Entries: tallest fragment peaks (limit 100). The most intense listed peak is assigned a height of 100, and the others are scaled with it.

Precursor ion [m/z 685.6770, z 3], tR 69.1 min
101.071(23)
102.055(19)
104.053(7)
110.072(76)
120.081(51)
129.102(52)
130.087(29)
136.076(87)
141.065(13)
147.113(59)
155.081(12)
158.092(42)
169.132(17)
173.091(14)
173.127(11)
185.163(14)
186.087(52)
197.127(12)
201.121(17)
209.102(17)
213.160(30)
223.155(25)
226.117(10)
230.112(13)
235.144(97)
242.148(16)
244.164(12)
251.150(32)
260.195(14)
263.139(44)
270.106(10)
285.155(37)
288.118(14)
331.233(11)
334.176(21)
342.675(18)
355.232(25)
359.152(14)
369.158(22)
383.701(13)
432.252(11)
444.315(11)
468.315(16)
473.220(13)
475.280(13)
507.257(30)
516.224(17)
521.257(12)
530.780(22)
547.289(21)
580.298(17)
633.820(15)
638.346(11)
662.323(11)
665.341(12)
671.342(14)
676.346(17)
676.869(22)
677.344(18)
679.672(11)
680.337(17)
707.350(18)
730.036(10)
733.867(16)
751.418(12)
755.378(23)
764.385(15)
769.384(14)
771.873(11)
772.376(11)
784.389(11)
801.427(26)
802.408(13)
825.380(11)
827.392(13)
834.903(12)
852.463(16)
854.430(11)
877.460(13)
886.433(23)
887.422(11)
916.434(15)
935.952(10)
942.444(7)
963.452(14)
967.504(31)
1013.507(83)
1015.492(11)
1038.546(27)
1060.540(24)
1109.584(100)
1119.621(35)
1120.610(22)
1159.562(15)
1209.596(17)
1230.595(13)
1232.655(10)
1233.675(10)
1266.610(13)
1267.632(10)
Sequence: ATDVMAHVAGFTVAHDVSAR
Reliability: 0.99
Modifications: none; Chemical formula: C88H139N27O28S; Mass error: +4.3 ppm; Matched intensity: 20%; Source protein: Oxaloacetate tautomerase Fahd2a, mitochondrial (Fahd2a, Q3TC72); Protein positions: 175-194
Identified fragments:
imm M 104.05
imm H 110.07
imm F 120.08
b2-H2O 155.08
y1-NH3 158.09
b2 173.09
b3-H2O 270.11
b3 288.12
y6++ 342.68
y4 432.25
y5 547.29
y11++ 580.30
y13++ 665.34
b14-H2O++ 677.34
precursor-H2O+++ 679.67
y14++ 733.87
y7 755.38
y15++ 769.38
b8 825.38
y16++ 834.90
y8 854.43
y11 1159.56
y12 1230.60

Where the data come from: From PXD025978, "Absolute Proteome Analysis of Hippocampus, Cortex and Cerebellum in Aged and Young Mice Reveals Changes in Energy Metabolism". The sample was obtained from Mus musculus. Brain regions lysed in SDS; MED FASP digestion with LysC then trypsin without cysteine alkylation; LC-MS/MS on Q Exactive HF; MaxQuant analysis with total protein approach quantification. The proteins had been digested by trypsin. Fragment spectra were generated by HCD and measured on Q Exactive HF.